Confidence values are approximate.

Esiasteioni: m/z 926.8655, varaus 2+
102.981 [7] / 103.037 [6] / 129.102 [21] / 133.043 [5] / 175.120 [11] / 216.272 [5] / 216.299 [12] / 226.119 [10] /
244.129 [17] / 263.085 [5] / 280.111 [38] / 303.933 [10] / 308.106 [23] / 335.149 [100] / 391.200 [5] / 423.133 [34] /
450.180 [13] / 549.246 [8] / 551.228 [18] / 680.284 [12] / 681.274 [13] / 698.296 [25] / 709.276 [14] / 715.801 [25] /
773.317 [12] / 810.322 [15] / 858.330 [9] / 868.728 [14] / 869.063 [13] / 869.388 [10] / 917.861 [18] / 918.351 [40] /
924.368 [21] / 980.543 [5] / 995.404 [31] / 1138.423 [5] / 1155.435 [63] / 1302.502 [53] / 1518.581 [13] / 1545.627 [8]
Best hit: C[+57.0215]FDKFC[+57.0215]ANTC[+57.0215]VDC[+57.0215]R
Estimated confidence: 99%
Could also be: none
PTMs: carbamidomethylation on C1, carbamidomethylation on C6, carbamidomethylation on C10 and carbamidomethylation on C13 | Calculated mass: 1851.7161 Da | Precursor mass error: +0.2 ppm | Intensity explained: 84% | Cleavages seen: 12 of 13 | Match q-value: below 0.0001 | Source protein: Four and a half LIM domains protein 1 (Fhl1, P97447) | Order not shown by the fragments: C1-F2
Peak annotations:
175.120: y1
335.149: y2
450.180: y3
549.246: y4
709.276: y5
810.322: y6
924.368: y7
995.404: y8
1155.435: y9
1302.502: y10
715.801: y11 2+
1545.627: y12
773.317: y12 2+
308.106: b2
423.133: b3
551.228: b4
698.296: b5
858.330: b6
1518.581: b12
680.284: b5-H2O
681.274: b5-NH3
133.043: a1
280.111: a2
917.861: p-H2O 2+
918.351: p-NH3 2+
244.129: int. DK
391.200: int. FDK

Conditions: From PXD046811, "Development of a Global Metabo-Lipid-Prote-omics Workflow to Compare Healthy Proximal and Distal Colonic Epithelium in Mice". This sample is of Mus musculus origin. The sample: genotype: wild type; health: healthy. The proteins were cleaved with trypsin. Fragmentation was carried out by HCD, with Q Exactive HF-X as the instrument.